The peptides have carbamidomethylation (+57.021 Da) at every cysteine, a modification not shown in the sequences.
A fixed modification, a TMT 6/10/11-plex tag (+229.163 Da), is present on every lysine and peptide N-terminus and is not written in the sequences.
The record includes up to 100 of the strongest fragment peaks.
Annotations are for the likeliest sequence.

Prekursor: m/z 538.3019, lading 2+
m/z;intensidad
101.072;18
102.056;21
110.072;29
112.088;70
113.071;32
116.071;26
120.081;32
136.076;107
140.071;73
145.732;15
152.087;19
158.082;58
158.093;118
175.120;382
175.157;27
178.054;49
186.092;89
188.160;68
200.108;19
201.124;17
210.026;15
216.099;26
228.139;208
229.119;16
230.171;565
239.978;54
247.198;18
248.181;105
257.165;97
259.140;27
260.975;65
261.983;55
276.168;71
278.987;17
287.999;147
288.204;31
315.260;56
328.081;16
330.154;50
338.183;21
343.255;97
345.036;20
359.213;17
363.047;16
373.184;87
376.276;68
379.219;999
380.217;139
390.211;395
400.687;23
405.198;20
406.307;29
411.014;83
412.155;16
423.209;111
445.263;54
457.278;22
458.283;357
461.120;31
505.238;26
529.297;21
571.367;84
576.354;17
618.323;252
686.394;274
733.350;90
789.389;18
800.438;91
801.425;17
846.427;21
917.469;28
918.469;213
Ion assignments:
175.120	y1 +R
276.168	y2 +T
390.211	y3 +N
505.238	y4 +D
618.323	y5 +I
733.350	y6 +D
343.255	b1 +L
458.283	b2 +D
571.367	b3 +I
686.394	b4 +D
800.438	b5 +N
158.093	y1-17
259.140	y2-17
373.184	y3-17
315.260	a1
529.297	prec-18^2
112.088	R-17 immonium
230.171	cleaved tag
Interpretation: LDIDNTR (99%)
Mods: only the fixed ones
Theoretical neutral mass: 1074.5872 Da
Precursor mass error: +1.9 ppm
Bonds covered: 6 of 6
Protein: Keratin, type I cytoskeletal 9 (KRT9, P35527)
Protein's organism: Homo sapiens
Termini: one end was not made by the enzyme
Order taken from the database: none

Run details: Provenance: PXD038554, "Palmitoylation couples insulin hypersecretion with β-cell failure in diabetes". Material from Mus musculus was analysed. The study asks how the depalmitoylation enzyme APT1 (Lypla1) shapes insulin secretion and β-cell failure in diabetes. Palmitoylated proteins were enriched by acyl-resin assisted capture from pancreatic islets of APT1 global knockout mice and profiled by TMT-labelled proteomics to find APT1 substrates, leading to Scamp1. Sample conditions: material: pancreatic islets; extract: acyl-RAC palmitoylated protein enrichment. Digestion of the proteins employed trypsin. Data were collected on Q Exactive HF.